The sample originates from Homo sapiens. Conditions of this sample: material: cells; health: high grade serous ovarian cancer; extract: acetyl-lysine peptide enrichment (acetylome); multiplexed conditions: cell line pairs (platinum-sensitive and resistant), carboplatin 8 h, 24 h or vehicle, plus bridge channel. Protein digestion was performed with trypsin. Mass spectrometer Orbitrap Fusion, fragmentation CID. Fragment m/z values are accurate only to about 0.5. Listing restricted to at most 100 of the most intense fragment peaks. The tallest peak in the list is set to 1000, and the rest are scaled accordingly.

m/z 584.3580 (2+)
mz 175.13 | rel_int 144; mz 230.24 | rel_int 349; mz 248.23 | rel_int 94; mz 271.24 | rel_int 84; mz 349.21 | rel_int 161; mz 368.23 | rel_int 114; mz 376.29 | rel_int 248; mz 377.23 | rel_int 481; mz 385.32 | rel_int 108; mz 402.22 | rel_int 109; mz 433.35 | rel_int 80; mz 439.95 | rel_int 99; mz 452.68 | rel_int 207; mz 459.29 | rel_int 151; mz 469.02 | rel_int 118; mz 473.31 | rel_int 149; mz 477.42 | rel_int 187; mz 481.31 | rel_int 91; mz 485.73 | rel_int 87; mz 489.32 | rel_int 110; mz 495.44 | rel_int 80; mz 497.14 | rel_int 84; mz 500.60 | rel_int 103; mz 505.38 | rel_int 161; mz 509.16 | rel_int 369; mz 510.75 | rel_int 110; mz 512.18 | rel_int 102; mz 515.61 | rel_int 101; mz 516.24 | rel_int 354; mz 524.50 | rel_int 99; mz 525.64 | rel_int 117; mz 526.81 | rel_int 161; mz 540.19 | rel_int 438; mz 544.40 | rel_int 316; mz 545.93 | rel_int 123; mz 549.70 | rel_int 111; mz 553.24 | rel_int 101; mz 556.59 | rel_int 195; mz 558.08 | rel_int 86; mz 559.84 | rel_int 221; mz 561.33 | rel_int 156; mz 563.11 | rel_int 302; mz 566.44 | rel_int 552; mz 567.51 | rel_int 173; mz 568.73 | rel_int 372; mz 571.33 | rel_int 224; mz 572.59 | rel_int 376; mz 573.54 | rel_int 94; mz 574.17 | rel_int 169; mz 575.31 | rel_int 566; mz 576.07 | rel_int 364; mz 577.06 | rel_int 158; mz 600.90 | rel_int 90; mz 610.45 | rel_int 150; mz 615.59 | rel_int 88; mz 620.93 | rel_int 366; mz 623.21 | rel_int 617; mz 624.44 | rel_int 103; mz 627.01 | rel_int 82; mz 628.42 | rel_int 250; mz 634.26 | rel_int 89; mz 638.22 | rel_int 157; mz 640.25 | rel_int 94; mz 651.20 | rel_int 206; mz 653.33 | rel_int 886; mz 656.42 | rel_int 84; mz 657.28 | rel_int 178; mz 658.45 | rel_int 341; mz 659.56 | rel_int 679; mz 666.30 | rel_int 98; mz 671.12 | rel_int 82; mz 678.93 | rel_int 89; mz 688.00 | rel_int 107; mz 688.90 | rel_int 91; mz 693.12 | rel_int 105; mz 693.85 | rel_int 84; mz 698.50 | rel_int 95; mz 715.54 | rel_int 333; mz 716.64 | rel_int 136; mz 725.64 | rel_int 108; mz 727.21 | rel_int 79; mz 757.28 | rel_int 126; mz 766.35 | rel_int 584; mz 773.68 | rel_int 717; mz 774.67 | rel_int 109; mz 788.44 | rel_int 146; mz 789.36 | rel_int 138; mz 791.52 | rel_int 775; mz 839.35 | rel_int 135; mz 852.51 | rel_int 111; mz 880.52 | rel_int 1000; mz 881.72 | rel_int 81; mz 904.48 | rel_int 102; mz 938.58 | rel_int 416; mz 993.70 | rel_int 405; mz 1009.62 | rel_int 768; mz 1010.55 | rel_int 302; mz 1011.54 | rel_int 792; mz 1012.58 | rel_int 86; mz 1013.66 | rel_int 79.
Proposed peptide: [+229.1629]-FYLLNIR
Probability: 99%
Mods: a TMT 6/10/11-plex tag on the N-terminus | Calculated mass: 1166.7015 Da | Mass error: -0.0 ppm | Intensity explained: 26% | Source protein: Protein wntless homolog (WLS, Q5T9L3) | Location: 194-200 | Taxon: Homo sapiens
Peak identities: {"175.13": "y1", "349.21": "a1", "377.23": "b1", "402.22": "y3", "512.18": "a2", "540.19": "b2", "575.31": "p-H2O 2+", "628.42": "y5", "653.33": "b3", "766.35": "b4", "791.52": "y6", "880.52": "b5", "881.72": "b5 isotope", "993.70": "b6"}